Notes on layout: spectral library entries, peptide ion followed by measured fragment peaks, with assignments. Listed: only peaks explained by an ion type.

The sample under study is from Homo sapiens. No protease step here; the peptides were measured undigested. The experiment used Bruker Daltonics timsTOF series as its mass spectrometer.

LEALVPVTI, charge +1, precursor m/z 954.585
> 233.1470 4 y2
> 243.1300 9 b2
> 298.1720 9 int(PVT)
> 314.1660 38 b3
> 332.2140 3 y3
> 399.2550 23 a4
> 411.2550 9 y4-18
> 413.2350 26 int(EALV)
> 427.2500 42 b4
> 429.2660 100 y4
> 498.3220 16 a5
> 508.3090 3 b5-18
> 526.3190 28 b5
> 528.3320 13 y5
> 623.3710 13 b6
> 694.4530 2 y7-18
> 722.4420 6 b7
> 823.4890 4 b8
How sure: very strong, 99%

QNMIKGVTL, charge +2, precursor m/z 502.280
> 357.1190 15 b3-17
> 386.2330 11 int(KGVT)
> 469.2150 17 b4-18
> 470.2040 25 b4-17
> 499.3160 18 y5-18
> 517.3280 62 y5
> 597.3120 28 b5-18
> 630.4100 66 y6
> 654.3290 17 b6-18
> 655.3150 68 b6-17
> 672.3500 18 b6
> 743.4390 23 y7-18
> 753.4010 20 b7-18
> 754.3880 100 b7-17
> 761.4570 59 y7
> 771.4080 32 b7
> 855.4340 29 b8-17
> 857.4850 9 y8-18
> 875.4940 21 y8
How sure: very strong, 99%

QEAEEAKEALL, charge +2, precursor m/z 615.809
> 441.1560 17 b4-17
> 442.2580 19 int(KEAL)
> 569.2170 32 b5-18
> 570.2080 20 b5-17
> 573.3550 38 y5
> 640.2440 36 b6-18
> 644.3900 48 y6
> 769.3390 17 b7-17
> 773.4360 42 y7
> 897.3940 23 b8-18
> 898.3820 88 b8-17
> 902.4710 39 y8
> 915.3990 17 b8
> 968.4220 54 b9-18
> 969.4110 100 b9-17
> 973.5130 62 y9
> 986.4300 39 b9
> 1082.4930 23 b10-17
> 1099.5000 35 b10
How sure: very strong, 99%

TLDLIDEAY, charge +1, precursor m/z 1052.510
> 330.1610 55 b3
> 415.2460 54 a4
> 425.2320 34 b4-18
> 443.2450 100 b4
> 528.3330 31 a5
> 556.3260 42 b5
> 671.3540 38 b6
> 782.3820 26 b7-18
> 800.4020 18 b7
> 853.4010 26 b8-18
> 871.4390 25 b8
How sure: very strong, 99%

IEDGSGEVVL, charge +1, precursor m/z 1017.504
> 484.1980 6 b5-18
> 502.2140 10 b5
> 531.2320 7 a6
> 541.2190 7 b6-18
> 559.2310 12 b6
> 660.2850 22 a7
> 670.2630 27 b7-18
> 688.2730 80 b7
> 757.3690 7 y8-18
> 759.3460 26 a8
> 769.3310 40 b8-18
> 787.3440 100 b8
> 858.4140 11 a9
> 868.3990 22 b9-18
> 886.4090 59 b9
> 999.4930 8 p-18
How sure: very strong, 99%

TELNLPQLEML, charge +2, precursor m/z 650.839
> 458.2190 19 b4
> 468.2360 33 int(PQLE)
> 543.3050 14 a5
> 553.2860 16 b5-18
> 571.3030 52 b5
> 730.3760 100 y6
> 796.4090 29 b7
> 909.4940 25 b8
> 1020.5250 15 b9-18
> 1038.5330 67 b9
How sure: very strong, 99%